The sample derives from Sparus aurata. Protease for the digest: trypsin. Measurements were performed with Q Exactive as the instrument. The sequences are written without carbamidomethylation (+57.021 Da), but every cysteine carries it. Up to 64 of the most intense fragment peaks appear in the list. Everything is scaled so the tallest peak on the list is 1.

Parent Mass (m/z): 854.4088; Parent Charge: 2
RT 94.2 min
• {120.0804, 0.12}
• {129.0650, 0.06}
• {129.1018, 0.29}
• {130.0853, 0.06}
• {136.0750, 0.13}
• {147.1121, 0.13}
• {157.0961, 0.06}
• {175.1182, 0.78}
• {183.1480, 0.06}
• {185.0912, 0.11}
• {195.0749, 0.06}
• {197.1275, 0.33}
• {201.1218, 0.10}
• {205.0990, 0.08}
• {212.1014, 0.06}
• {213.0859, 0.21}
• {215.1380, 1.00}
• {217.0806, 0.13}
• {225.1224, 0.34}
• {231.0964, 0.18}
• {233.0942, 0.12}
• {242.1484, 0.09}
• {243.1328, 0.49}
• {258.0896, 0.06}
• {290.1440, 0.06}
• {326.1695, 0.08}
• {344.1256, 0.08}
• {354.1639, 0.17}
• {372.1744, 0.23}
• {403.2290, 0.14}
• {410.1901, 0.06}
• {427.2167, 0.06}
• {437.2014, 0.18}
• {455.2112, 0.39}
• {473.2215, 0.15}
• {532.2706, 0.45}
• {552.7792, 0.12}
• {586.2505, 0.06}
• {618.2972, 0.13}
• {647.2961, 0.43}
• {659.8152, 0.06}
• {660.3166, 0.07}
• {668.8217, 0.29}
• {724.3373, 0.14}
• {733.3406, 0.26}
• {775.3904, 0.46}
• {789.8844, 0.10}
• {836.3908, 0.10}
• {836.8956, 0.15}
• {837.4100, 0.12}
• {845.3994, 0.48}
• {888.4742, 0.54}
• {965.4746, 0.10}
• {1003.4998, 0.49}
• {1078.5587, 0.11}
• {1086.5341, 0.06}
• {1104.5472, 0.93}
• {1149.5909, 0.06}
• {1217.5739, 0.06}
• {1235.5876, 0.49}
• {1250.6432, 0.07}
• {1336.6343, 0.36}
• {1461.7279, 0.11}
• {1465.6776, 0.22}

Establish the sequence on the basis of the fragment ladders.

Precursor m/z = 854.4088, charge = 2+, neutral mass = 1706.803 Da.

The y ladder begins at 19.018 (water plus a proton) and is read from the C-terminus:
y1 175.1182: +156.1004 = R
y2 290.1440: +115.0258 = D
y3 403.2290: +113.0850 = L/I
y4 532.2706: +129.0416 = E
y5 647.2961: +115.0255 = D
y6 775.3904: +128.0943 = K
y7 888.4742: +113.0838 = L/I
y8 1003.4998: +115.0256 = D
y9 1104.5472: +101.0474 = T
y10 1235.5876: +131.0404 = M
y11 1336.6343: +101.0467 = T
y12 1465.6776: +129.0433 = E
The last y ion falls 242.13 short of MH+, which corresponds to a mass that would fit E + L/I, or K + N

With a proton (1.007) as the starting point, the b ladder from the N-terminus reads:
b2 243.1328: +242.1255 = a mass that would fit E + L/I, or K + N
b3 372.1744: +129.0416 = E
b4 473.2215: +101.0471 = T

Combined: [242.1255]ETMTDLKDELDR. These steps give only the mass of each gap. Each L may be isoleucine.

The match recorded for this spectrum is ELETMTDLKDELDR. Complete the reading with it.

Gap 242.1255 -> EL (242.127)
The whole peptide comes to 1706.803 Da, against 1706.803 measured.

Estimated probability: 99%
Identified fragments: [(215.1380, "a2"), (1104.5472, "y9"), (175.1182, "y1"), (888.4742, "y7"), (1235.5876, "y10"), (1003.4998, "y8"), (243.1328, "b2"), (845.3994, "p-H2O²⁺"), (775.3904, "y6"), (532.2706, "y4"), (647.2961, "y5"), (455.2112, "b4-H2O"), (1336.6343, "y11"), (225.1224, "b2-H2O"), (668.8217, "y11²⁺"), (733.3406, "y12²⁺"), (372.1744, "b3"), (1465.6776, "y12"), (213.0859, "internal ET-H2O"), (231.0964, "internal ET"), (354.1639, "b3-H2O"), (473.2215, "b4"), (403.2290, "y3"), (724.3373, "y12-H2O²⁺"), (618.2972, "y10²⁺"), (552.7792, "y9²⁺"), (233.0942, "internal TM"), (789.8844, "y13²⁺"), (205.0990, "internal TM-CO"), (660.3166, "y11-H2O²⁺+i"), (1086.5341, "y9-H2O"), (1217.5739, "y10-H2O"), (586.2505, "b5-H2O"), (659.8152, "y11-H2O²⁺"), (290.1440, "y2")]
Probable second peptide in the scan: SELQTALQYTQQAAR [z=2] - b2 217.0806, y8 965.4746, y9 1078.5587, y10 1149.5909, y11 1250.6432